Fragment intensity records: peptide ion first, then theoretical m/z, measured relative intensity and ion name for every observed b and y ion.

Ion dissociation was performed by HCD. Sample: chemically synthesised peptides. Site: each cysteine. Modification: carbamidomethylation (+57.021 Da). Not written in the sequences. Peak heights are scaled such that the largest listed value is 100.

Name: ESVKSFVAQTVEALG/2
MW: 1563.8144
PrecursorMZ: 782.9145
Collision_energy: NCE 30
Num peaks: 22
189.1234 53 y2
217.0819 8 b2
260.1605 12 y3
316.1503 4 b3
389.2031 16 y4
424.7292 8 b8²⁺
444.2453 8 b4
488.7585 31 b9²⁺
531.2773 8 b5
539.2824 100 b10²⁺
588.8166 27 b11²⁺
589.3192 14 y6
653.3379 51 b12²⁺
678.3457 10 b6
688.8564 20 b13²⁺
777.4141 51 b7
848.4512 39 b8
976.5098 55 b9
1077.5575 45 b10
1176.6259 18 b11
1305.6685 20 b12
1376.7056 20 b13

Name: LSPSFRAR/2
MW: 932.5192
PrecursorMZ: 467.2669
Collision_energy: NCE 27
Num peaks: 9
175.1190 8 y1
201.1234 21 b2
367.2088 100 y6²⁺
410.7249 34 y7²⁺
549.3256 1 y4
636.3576 1 y5
688.3777 2 b6
733.4104 21 y6
759.4148 5 b7

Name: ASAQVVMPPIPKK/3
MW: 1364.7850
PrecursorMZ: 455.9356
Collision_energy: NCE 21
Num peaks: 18
147.1128 10 y1
159.0764 22 b2
340.2287 100 y6²⁺
358.1721 8 b4
372.2605 18 y3
405.7489 18 y7²⁺
457.2405 18 b5
504.8174 26 y9²⁺
556.3090 41 b6
568.8466 21 y10²⁺
582.3973 34 y5
604.3652 50 y11²⁺
647.8812 33 y12²⁺
679.4501 86 y6
687.3494 19 b7
810.4906 18 y7
909.5590 8 y8
1008.6274 4 y9